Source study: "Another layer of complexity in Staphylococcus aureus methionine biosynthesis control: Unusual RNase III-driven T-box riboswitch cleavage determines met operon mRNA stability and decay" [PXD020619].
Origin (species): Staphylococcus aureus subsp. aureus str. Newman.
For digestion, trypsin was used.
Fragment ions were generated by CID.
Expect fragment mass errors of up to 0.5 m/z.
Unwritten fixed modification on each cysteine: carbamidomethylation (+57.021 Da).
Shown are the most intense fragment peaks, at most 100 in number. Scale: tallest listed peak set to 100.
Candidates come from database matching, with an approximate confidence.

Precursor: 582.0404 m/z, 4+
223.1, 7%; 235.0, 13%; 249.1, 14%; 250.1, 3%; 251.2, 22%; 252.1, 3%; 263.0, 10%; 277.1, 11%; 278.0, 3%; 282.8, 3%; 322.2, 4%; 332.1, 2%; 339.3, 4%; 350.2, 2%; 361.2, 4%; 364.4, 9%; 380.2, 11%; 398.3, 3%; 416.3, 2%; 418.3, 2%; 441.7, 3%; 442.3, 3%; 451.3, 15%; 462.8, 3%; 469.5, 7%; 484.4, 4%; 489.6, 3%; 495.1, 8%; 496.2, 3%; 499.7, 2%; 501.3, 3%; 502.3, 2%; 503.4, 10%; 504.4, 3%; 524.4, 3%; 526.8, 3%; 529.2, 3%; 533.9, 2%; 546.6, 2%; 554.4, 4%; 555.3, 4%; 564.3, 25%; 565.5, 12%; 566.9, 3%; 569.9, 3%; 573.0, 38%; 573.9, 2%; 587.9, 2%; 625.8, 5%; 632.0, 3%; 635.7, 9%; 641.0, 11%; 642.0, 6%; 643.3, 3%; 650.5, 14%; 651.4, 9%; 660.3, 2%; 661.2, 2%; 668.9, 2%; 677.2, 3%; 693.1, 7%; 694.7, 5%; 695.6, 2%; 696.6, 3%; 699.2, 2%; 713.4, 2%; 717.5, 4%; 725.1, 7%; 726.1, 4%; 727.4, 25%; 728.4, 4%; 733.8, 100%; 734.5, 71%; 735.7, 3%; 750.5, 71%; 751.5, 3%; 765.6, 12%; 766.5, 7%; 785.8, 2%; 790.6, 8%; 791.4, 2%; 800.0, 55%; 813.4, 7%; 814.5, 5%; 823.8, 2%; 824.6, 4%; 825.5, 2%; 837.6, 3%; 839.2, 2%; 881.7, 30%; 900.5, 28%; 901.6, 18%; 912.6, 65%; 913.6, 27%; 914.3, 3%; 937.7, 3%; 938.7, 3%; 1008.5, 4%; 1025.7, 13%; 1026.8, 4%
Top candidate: GNKADVDKAVEAADDVYLEFR
ID confidence: 0.99
Runners-up: -
Theoretical neutral mass: 2324.1285 Da; Precursor mass error: +1.7 ppm; Share of listed intensity explained: 25%; Source protein: Putative aldehyde dehydrogenase (SAV2122, Q99SD6); Neutral mass: 2324.132 Da; Residues whose order the peaks leave open: G1-A13, F20-R21
Assignments: 322.2 y2 | 364.4 y5++ | 451.3 y3 | 564.3 y4 or b11++ | 635.7 b13++ | 727.4 y5 | 728.4 y5 M+1 | 750.5 b15++ | 800.0 b16++ | 881.7 b17++